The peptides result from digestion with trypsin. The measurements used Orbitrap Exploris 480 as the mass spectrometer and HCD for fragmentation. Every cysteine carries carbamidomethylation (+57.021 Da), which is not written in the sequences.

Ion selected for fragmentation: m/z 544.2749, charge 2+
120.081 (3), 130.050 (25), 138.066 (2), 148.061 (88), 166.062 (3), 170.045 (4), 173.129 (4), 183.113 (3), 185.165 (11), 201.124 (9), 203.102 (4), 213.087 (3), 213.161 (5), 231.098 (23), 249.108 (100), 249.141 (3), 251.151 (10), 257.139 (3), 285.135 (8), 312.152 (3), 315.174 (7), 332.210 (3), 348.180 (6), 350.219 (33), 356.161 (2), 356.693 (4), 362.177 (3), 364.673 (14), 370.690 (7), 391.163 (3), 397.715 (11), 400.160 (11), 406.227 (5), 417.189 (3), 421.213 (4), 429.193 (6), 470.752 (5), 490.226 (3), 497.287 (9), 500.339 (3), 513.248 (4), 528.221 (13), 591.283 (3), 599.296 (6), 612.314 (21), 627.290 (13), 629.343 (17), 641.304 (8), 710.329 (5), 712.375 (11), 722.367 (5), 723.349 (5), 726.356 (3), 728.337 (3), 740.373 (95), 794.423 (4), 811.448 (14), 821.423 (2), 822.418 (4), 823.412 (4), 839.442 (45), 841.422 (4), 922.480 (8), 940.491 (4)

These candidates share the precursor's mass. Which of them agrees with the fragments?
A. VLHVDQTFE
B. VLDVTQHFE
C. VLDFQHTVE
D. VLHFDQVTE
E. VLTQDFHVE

D = VLHFDQVTE. Matching b and y ions: 5 for A, 4 for B, 9 for C, 12 for D and 6 for E.

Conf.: almost certain, 99%
Annotation: 148.061 y1, 249.108 y2, 348.180 y3, 213.161 b2, 350.219 b3, 497.287 b4, 612.314 b5, 740.373 b6, 370.690 b6++, 839.442 b7, 940.491 b8, 470.752 b8++, 130.050 y1-H2O, 231.098 y2-H2O, 429.193 y7-H2O++, 332.210 b3-H2O, 722.367 b6-H2O, 723.349 b6-NH3, 362.177 b6-NH3++, 822.418 b7-NH3, 922.480 b8-H2O, 185.165 a2, 712.375 a6, 811.448 a7, 173.129 VT-CO internal, 183.113 VT-H2O internal, 201.124 VT internal, 251.151 LH internal, 257.139 HF-CO internal, 285.135 HF internal, 391.163 FDQ internal, 400.160 HFD internal, 490.226 FDQV internal, 513.248 LHFD internal, 528.221 HFDQ internal, 120.081 F immonium